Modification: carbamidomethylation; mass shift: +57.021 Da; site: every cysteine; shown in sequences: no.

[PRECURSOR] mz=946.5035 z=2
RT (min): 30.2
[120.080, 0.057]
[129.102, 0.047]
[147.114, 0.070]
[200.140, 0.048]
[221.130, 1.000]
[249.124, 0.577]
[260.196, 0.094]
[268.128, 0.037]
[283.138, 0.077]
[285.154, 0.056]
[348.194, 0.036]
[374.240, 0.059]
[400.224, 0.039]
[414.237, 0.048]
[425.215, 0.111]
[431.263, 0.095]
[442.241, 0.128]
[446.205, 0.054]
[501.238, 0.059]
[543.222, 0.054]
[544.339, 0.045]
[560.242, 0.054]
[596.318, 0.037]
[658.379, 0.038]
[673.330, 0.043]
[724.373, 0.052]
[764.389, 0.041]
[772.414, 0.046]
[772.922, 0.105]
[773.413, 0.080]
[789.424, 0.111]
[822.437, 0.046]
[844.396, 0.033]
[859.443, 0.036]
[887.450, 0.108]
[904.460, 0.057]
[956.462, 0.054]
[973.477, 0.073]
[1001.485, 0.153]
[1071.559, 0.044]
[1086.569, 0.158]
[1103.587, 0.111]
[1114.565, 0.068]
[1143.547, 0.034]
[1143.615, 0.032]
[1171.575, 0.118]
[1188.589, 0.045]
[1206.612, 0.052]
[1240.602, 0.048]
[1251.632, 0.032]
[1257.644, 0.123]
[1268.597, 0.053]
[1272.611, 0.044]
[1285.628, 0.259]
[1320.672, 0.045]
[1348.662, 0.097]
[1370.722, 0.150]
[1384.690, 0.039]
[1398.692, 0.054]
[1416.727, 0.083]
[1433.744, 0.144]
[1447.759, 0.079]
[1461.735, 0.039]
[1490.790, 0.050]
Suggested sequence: TFVPTSRPGQYNLGNIK - very high
Modified residues: none
Molecular formula: C85H134N24O25
Monoisotopic mass: 1890.9952 Da
Precursor error: -1.5 ppm
Share of listed intensity explained: 63%
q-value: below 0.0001
From protein: Lipocalin 2 (LCN2, G1TRW8)
Taxon: Oryctolagus cuniculus
Precursor neutral mass: 1890.992 Da
Peak labels: 147.114 [y1 +K]; 260.196 [y2 +I]; 374.240 [y3 +N]; 431.263 [y4 +G]; 544.339 [y5 +L]; 658.379 [y6 +N]; 1103.587 [y10]; 1447.759 [y13 +TSR]; 724.373 [y13++]; 772.922 [y14++ +P]; 822.437 [y15++ +V]; 249.124 [b2 +TF]; 348.194 [b3 +V]; 789.424 [b7]; 1071.559 [b10 +PGQ]; 1348.662 [b12 +YN]; 1461.735 [b13 +L]; 129.102 [y1-H2O]; 414.237 [y4-NH3]; 1086.569 [y10-NH3]; 764.389 [y14-NH3++]; 772.414 [b7-NH3]; 221.130 [a2]; 1320.672 [a12]; 1433.744 [a13]; 283.138 [internal PGQ]; 285.154 [internal NLG]; 442.241 [internal PTSR]; 446.205 [internal PGQY]; 560.242 [internal PGQYN]; 596.318 [internal PTSRPG]; 673.330 [internal PGQYNL]; 120.080 [F immonium]

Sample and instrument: The biological material was derived from Oryctolagus cuniculus cuniculus. Protease used: trypsin. Instrument of acquisition: TripleTOF 5600.